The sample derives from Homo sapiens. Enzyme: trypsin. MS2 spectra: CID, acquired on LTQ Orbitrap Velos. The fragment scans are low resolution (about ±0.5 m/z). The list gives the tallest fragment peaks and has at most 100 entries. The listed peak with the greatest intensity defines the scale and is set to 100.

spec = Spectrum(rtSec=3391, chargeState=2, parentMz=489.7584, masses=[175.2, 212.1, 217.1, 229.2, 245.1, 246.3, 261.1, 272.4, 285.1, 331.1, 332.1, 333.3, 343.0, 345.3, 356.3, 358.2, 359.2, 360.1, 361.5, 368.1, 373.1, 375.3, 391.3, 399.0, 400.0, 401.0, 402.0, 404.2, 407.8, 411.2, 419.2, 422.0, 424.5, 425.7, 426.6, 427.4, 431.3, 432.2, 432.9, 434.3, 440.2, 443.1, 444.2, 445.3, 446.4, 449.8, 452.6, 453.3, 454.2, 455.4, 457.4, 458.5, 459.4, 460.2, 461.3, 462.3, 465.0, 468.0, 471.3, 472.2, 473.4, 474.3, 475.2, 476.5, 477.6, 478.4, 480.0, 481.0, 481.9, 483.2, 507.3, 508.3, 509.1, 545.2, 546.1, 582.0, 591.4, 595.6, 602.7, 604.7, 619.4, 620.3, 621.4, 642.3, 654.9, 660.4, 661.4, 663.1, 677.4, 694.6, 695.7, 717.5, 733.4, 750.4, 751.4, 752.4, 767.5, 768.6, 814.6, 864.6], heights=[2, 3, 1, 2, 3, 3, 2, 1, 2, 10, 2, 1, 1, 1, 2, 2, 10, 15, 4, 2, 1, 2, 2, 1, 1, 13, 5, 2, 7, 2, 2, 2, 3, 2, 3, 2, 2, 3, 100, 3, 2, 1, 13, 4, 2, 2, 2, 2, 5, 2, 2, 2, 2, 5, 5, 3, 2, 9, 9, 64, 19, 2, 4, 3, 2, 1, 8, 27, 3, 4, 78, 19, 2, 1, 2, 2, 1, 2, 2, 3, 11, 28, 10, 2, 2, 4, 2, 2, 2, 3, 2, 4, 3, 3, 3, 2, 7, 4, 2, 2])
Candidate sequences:
#1 GGPFLFNAR - very strong
Modifications: none
Share of listed intensity explained: 64%
Cleavages seen: 6 of 8
Organism: Homo sapiens
Fragment ions: y2 +AR 246.3, y3 +N 360.1, y4 +F 507.3, y5 +L 620.3, y6 +F 767.5, y7^2+ +P 432.9, b3 +GGP 212.1, b4 +F 359.2, b5 +L 472.2, b6 +F 619.4, b7 +N 733.4, y6-NH3 750.4, b5-H2O 454.2, parent-H2O^2+ 481.0, b5-H2O M+1 455.4, b5 M+1 473.4, y4 M+1 508.3, y5 M+1 621.4, y6 M+1 768.6